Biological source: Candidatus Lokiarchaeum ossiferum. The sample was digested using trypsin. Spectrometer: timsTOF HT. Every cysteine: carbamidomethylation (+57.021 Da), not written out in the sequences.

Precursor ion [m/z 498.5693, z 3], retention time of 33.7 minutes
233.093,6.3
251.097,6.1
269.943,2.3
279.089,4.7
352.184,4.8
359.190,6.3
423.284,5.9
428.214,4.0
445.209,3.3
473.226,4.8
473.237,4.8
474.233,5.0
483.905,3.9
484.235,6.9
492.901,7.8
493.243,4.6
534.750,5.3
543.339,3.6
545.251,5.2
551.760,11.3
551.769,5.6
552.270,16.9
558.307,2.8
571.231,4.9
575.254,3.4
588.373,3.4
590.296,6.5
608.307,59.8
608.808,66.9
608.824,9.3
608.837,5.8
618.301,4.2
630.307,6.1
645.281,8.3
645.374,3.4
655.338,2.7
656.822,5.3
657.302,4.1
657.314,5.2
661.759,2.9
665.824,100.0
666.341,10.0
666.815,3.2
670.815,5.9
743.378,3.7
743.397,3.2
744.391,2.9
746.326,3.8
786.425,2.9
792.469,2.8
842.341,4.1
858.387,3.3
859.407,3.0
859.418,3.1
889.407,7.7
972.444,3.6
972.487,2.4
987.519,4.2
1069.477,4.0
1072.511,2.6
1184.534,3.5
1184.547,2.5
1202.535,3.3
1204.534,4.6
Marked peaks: 359.190 -> y3, 473.237 -> y4, 645.281 -> y6, 889.407 -> y8, 445.209 -> y8++, 551.769 -> y10++, 608.307 -> y11++, 665.824 -> y12++, 571.231 -> y5-NH3, 656.822 -> y12-H2O++, 657.314 -> y12-NH3++, 492.901 -> precursor-NH3+++, 608.808 -> y11++ M+1
Best candidate: YDIGRPFGDNPDK
Conf.: 0.99
Modifications: none
Molecular formula: C66H96N18O22
Calculated mass: 1492.6947 Da
Precursor mass error: -5.7 ppm
Explained intensity: 54%
From protein: Exosome complex component Rrp42 (NEF87_002549, A0ABY6HUP0)